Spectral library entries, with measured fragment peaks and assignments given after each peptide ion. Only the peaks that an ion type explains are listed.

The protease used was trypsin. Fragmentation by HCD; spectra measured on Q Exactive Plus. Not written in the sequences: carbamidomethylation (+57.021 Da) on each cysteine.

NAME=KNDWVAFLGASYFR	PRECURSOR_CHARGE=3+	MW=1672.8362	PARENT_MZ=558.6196
 ProductMz    rel_int assignment
    120.08      100.0      imm F
    129.07        1.7 internal GA
    136.08       14.0      imm Y
    143.12        5.2 internal VA-CO
    158.09        6.0     y1-NH3
    159.09       10.2      imm W
    171.11        5.0 internal VA
    175.12       23.0         y1
    191.12        3.9 internal AF-CO
    216.10        4.2 internal GAS
    219.11        2.2 internal AF
    223.11        5.6 internal SY-CO
    233.16        8.8 internal FL-CO
    251.10        2.1 internal SY
    261.16        5.5 internal FL
    302.11        1.7 internal DW
    305.16        9.3     y2-NH3
    322.19        4.7         y2
    340.16        1.3     b3-H2O
    358.17        1.8         b3
    416.16        1.8 internal NDW
    485.25        5.8         y3
    544.25        1.5         b4
    572.28       11.5         y4
    643.32       10.4         b5
    697.33        1.4     b6-NH3
    700.34       31.0         y6
    714.35        7.7         b6
    813.42        5.8         y7
    861.43        1.9         b7
    960.50        1.3         y8
Conf.: 0.99

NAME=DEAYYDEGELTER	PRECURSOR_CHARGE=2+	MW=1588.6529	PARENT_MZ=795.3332
 ProductMz    rel_int assignment
    136.08       37.6      imm Y
    175.12       14.7         y1
    201.09        1.2 internal EA
    207.11        9.4 internal AY-CO
    217.08       33.2         a2
    235.11        9.0 internal AY
    245.08      100.0         b2
    298.10        1.9     b3-H2O
    299.14        6.5 internal YY-CO
    304.16        1.9         y2
    316.11       61.3         b3
    327.13        1.7 internal YY
    388.18        1.1     y3-NH3
    405.21        5.0         y3
    408.14        1.3 internal YDE
    451.18        3.6         a4
    465.16        1.1 internal YDEG
    479.18        3.9         b4
    518.29        6.8         y4
    629.33        1.2     y5-H2O
    647.34       13.8         y5
    948.43       42.3         y8
   1111.49       36.9         y9
   1274.55        9.6        y10
   1345.58        3.9        y11
   1346.59        4.0   y11 iso1
Conf.: 0.98

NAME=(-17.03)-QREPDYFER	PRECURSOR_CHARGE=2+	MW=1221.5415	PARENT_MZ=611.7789
 ProductMz    rel_int assignment
     88.04       31.8      imm D
    101.07       17.0      imm Q
    102.05       38.9      imm E
    112.09       22.6  imm R-NH3
    120.08       67.2      imm F
    136.08       47.0      imm Y
    158.09       19.1     y1-NH3
    175.12      100.0         y1
    251.11        6.3     b2-NH3
    268.14       38.4         b2
    369.19       19.8         a3
    397.18        7.3         b3
    413.69        7.1       y6++
    451.23        8.9         y3
    609.26       53.9         b5
    614.29       55.7         y4
    729.31        8.2         y5
    772.33       21.6         b6
    826.37       35.4         y6
    955.42        6.8         y7
Conf.: 0.99

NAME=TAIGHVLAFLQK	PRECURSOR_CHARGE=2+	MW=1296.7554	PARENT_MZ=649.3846
 ProductMz    rel_int assignment
    101.07       37.8      imm Q
    110.07       79.4      imm H
    120.08      100.0      imm F
    129.10       58.6     y1-H2O
    130.09       34.4     y1-NH3
    145.10       43.8         a2
    147.11       42.6         y1
    167.09       12.6 internal GH-CO
    173.09       49.1         b2
    185.13        3.2 internal AI
    195.09       32.0 internal GH
    209.14        9.1 internal HV-CO
    237.13       13.7 internal HV
    242.15       10.9 internal LQ
    257.16       29.2     y2-H2O
    258.14       35.5     y2-NH3
    275.17       15.5         y2
    294.15       19.9 internal GHV
    308.17       10.0 internal IGH
    332.20       10.7 internal LAF
    388.26        7.6         y3
    407.24       10.0 internal IGHV
    452.26       13.0         a5
    480.26       14.9         b5
    506.80        5.3       y9++
    535.32        8.4         y4
    551.33        6.9         a6
    561.31        5.6     b6-H2O
    563.34        6.4      y10++
    579.32       18.6         b6
    606.36       11.7         y5
    692.41        8.3         b7
    719.45       19.5         y6
    745.43        3.1     b8-H2O
    763.44       22.2         b8
    818.51       18.9         y7
    910.51       18.9         b9
   1012.60       10.0         y9
Conf.: 0.99